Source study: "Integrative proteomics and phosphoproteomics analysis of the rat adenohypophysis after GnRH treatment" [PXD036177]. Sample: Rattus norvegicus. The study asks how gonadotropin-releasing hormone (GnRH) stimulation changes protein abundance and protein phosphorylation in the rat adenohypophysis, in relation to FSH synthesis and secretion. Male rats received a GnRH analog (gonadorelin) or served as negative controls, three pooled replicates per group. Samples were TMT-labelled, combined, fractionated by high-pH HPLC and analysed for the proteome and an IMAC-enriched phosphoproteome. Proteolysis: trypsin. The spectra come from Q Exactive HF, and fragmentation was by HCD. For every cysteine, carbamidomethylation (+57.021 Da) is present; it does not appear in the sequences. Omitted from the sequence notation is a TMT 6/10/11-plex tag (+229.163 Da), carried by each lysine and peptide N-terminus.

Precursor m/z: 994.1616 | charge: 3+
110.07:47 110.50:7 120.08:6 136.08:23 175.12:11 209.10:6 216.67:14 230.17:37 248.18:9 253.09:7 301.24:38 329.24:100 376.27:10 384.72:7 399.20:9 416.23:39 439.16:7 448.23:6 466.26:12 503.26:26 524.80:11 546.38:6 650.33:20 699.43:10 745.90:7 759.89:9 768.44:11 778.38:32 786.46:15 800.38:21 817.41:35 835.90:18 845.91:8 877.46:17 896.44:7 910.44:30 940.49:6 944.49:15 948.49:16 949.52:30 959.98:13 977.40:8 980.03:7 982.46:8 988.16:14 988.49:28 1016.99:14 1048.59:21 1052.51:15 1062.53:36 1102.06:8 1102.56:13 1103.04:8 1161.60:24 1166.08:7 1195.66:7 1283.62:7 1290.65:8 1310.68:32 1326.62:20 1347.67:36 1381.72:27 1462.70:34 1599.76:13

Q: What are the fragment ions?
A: {"imm H": 110.07, "imm F": 120.08, "imm Y": 136.08, "y_1": 175.12, "int AH": 209.10, "whole tag": 230.17, "int HD": 253.09, "a_1": 301.24, "b_1": 329.24, "y_4-NH3": 399.20, "y_4": 416.23, "int DAHD": 439.16, "y_5": 503.26, "y_6": 650.33, "b_5": 699.43, "b_12^2+": 759.89, "b_6-H2O": 768.44, "y_7": 778.38, "b_6": 786.46, "y_15^2+": 800.38, "b_13^2+": 817.41, "y_16^2+": 835.90, "b_14^2+": 845.91, "y_8": 877.46, "b_15^2+": 910.44, "y_9": 948.49, "b_7": 949.52, "b_16^2+": 959.98, "p-H2O^3+": 988.16, "p-NH3^3+": 988.49, "b_17^2+": 1016.99, "b_8": 1048.59, "b_18^2+": 1052.51, "y_10": 1062.53, "b_19^2+": 1102.06, "b_19^2+ M+1": 1102.56, "y_11": 1161.60, "b_20^2+": 1166.08, "b_9": 1195.66, "y_12": 1290.65, "b_10": 1310.68, "y_25^2+": 1326.62, "y_13": 1347.67, "b_11": 1381.72, "y_14": 1462.70, "y_15": 1599.76}

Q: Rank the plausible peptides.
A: VPTTASYVFDAHDGEVNAVQFSPGSR [0.99]

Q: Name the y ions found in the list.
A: y1, y4, y5, y6, y7, y8, y9, y10, y11, y12, y13, y14, y15, y16 and y25.

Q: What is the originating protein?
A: Autophagy-related protein 16-1 (Atg16l1, A0A0G2K9U6), residues 326 to 351; number of other genes with the same peptide: 1.